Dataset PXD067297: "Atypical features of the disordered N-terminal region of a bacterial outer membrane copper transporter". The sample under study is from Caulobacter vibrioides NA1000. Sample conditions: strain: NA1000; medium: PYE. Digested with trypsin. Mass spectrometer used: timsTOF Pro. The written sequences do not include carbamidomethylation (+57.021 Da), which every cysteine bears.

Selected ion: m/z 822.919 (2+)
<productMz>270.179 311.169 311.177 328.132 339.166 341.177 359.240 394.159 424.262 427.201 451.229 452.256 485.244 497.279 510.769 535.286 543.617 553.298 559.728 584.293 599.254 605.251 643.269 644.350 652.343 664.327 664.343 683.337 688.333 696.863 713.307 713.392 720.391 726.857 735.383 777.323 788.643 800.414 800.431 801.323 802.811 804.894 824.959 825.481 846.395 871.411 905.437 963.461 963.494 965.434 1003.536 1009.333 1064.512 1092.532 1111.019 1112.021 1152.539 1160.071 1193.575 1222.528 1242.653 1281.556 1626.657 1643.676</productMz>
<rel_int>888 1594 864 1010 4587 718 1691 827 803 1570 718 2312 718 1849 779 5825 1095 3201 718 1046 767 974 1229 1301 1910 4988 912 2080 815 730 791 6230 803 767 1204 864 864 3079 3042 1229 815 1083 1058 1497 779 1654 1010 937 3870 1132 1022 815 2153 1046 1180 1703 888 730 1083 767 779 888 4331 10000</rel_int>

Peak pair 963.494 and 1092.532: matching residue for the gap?
Taking the difference yields 129.038, in agreement with glutamate (E), residue mass 129.043.

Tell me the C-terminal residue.
Arginine (R)

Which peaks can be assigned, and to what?
y3 (359.240); y6 (713.392); y7 (800.431); y8 (963.494); y9 (1092.532); y10 (1193.575); b3 (339.166); b4 (452.256); b5 (553.298); b5-H2O (535.286); b6-H2O (664.327); a3 (311.169); internal-TEY (394.159)

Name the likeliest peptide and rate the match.
(-17.03)-QQVLTEYSPQELAR [very strong]

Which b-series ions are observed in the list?
b3, b4 and b5.

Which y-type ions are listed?
y3, y6, y7, y8, y9 and y10.